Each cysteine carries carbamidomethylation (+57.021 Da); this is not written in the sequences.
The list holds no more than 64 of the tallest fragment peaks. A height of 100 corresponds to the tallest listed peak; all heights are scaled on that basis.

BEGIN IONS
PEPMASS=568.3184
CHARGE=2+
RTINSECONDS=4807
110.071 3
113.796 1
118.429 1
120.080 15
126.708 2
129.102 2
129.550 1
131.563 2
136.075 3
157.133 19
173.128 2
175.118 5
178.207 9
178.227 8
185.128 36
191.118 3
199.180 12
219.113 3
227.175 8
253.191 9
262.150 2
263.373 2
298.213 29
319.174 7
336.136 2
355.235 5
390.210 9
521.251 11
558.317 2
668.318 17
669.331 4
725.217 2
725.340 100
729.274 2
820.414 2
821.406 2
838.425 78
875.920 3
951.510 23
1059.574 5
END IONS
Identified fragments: {"y(1) +R": 175.118, "y(2) +S": 262.150, "y(3) +G": 319.174, "y(4) +A": 390.210, "y(5) +M": 521.251, "y(6) +F": 668.318, "y(7) +G": 725.340, "y(8) +L": 838.425, "y(9) +I": 951.510, "b(2) +AL": 185.128, "b(3) +I": 298.213, "y(8)-H2O": 820.414, "a(2)": 157.133, "internal-LI-CO": 199.180, "internal-LI": 227.175, "internal-GFM": 336.136, "immonium F": 120.080}
Ranking: {"ALILGFMAGSR": "confident, 99%"}
Mods: none; Precursor error: +0.3 ppm; Intensity explained: 84%; Bond coverage: 9 of 10; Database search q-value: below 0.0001; Protein match: Negative elongation factor A (NELFA, Q9H3P2); Residues: 457-467; Neutral mass: 1134.622 Da

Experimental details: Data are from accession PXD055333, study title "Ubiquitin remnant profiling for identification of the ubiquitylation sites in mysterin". The sample analysed here came from Homo sapiens. Proteins were proteolysed with trypsin. The peptide ions were fragmented by HCD; the mass spectrometer was Orbitrap Fusion Lumos.